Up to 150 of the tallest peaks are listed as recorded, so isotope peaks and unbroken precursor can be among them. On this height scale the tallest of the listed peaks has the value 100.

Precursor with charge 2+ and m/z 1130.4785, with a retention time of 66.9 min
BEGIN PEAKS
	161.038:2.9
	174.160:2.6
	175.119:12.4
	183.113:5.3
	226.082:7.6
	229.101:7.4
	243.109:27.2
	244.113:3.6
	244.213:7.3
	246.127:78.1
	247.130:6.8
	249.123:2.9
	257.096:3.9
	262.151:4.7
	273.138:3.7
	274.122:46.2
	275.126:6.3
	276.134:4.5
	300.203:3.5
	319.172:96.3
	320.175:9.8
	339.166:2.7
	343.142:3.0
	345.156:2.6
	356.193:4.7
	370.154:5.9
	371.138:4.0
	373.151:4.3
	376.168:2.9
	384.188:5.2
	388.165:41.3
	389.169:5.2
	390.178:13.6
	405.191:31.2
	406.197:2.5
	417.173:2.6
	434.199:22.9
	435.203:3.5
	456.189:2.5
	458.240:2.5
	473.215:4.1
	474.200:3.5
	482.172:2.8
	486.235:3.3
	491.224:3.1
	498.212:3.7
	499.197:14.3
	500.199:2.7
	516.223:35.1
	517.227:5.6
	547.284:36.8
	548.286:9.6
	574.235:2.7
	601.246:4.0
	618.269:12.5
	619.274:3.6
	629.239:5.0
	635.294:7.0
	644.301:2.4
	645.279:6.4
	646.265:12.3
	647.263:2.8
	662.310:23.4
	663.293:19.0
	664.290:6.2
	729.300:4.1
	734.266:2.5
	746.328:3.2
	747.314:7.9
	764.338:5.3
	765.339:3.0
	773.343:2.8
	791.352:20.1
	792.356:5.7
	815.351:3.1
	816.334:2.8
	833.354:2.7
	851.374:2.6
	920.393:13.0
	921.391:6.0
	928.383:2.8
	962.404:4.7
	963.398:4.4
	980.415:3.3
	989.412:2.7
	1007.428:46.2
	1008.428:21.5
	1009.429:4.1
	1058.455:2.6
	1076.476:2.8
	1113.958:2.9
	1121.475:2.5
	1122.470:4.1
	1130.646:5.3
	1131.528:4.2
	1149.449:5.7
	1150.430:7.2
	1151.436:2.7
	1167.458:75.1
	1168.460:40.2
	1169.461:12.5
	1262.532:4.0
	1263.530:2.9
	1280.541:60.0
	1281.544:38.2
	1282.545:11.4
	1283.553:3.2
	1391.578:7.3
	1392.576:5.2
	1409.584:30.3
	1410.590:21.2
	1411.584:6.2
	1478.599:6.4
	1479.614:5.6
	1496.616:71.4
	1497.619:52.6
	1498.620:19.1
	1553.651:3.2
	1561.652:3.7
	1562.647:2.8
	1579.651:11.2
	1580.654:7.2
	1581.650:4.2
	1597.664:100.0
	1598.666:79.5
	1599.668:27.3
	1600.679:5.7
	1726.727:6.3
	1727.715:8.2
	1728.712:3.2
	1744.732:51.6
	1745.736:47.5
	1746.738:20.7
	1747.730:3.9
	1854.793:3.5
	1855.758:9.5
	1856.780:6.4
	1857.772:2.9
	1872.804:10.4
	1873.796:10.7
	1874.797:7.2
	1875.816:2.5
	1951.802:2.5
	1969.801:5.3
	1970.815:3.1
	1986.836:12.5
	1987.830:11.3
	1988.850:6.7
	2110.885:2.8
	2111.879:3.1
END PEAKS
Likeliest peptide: C[Carbamidomethyl]LNQFTSELC[Carbamidomethyl]SEEDLDGSR
Certainty: 0.99
Next best: none close
Modifications: carbamidomethylation on C1 and carbamidomethylation on C10; Theoretical neutral mass: 2258.9420 Da; Mass error: +0.2 ppm; Backbone bonds with an ion: 17 of 18; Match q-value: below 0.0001; Protein match: Peptidase C1A papain C-terminal domain-containing protein (EHI_093970, C4LYI8); Measured neutral mass: 2258.942 Da; Order not fixed by the main ion series: C1-L2
Annotation: 1597.664: y14, 319.172: y3, 1598.666: y14 isotope, 246.127: a2, 1167.458: y10, 1496.616: y13, 1280.541: y11, 1497.619: y13 isotope, 1744.732: y15, 1745.736: y15 isotope, 274.122: b2, 1007.428: y9, 388.165: b3, 1168.460: y10 isotope, 1281.544: y11 isotope, 547.284: y5, 516.223: b4, 1409.584: y12, 1599.668: y14 2nd isotope, 243.109: int. NQ, 662.310: y6, 434.199: y4, 1008.428: y9 isotope, 1410.590: y12 isotope, 1746.738: y15 2nd isotope, 791.352: y7, 1498.620: y13 2nd isotope, 663.293: b5, 499.197: b4-17, 390.178: int. NQF, 920.393: y8, 1169.461: y10 2nd isotope, 1986.836: y17, 175.119: y1, 646.265: b5-17, 1282.545: y11 2nd isotope, 1987.830: y17 isotope, 1579.651: y14-18, 1873.796: y16 isotope, 1872.804: y16, 320.175: y3 isotope, 548.286: y5 isotope, 1855.758: y16-17, 1727.715: y15-17, 747.314: b6-17, 1391.578: y12-18, 1874.797: y16 2nd isotope, 1580.654: y14-18 isotope, 1150.430: y10-17, 635.294: a5, 247.130: a2 isotope, 1988.850: y17 2nd isotope, 1478.599: y13-18, 645.279: b5-18, 1726.727: y15-18, 275.126: b2 isotope, 1411.584: y12 2nd isotope, 921.391: y8 isotope, 370.154: b3-18, 1600.679: y14 3rd isotope, 1149.449: y10-18, 792.356: y7 isotope, 1479.614: y13-18 isotope, 517.227: b4 isotope, 1969.801: y17-17, 764.338: b6, 1392.576: y12-18 isotope, 389.169: b3 isotope, 356.193: int. LNQ, 262.151: y2, 962.404: b8-18, 276.134: int. QF, 1581.650: y14-18 2nd isotope, 1009.429: y9 2nd isotope, 1262.532: y11-18, 371.138: b3-17, 1747.730: y15 3rd isotope, 498.212: b4-18, 244.113: int. NQ isotope, 1854.793: y16-18, 435.203: y4 isotope, 980.415: b8, 746.328: b6-18, 1283.553: y11 3rd isotope, 1728.712: y15-17 isotope, 491.224: int. NQFT, 1970.815: y17-17 isotope, 765.339: b6 isotope, 249.123: int. FT, 1263.530: y11-18 isotope, 1076.476: b9-17, 928.383: y16-17^2, 647.263: b5-17 isotope, 773.343: y7-18, 833.354: b7-18, 1151.436: y10-17 isotope, 989.412: y9-18, 500.199: b4-17 isotope, 851.374: b7, 417.173: y4-17, 1875.816: y16 3rd isotope, 1121.475: precursor-18^2, 644.301: y6-18

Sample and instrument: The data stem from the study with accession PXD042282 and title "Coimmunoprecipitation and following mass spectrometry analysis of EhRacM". Organism of origin: Entamoeba histolytica HM-1:IMSS. Conditions of this sample: strain: HM-1:IMSS; material: trophozoites; genotype: HA-EhRacM overexpression; treatment: DSP crosslinking; medium: BIS medium; extract: anti-HA co-immunoprecipitation eluate. Cleavage enzyme: trypsin. The instrument in this experiment was Orbitrap Fusion Lumos.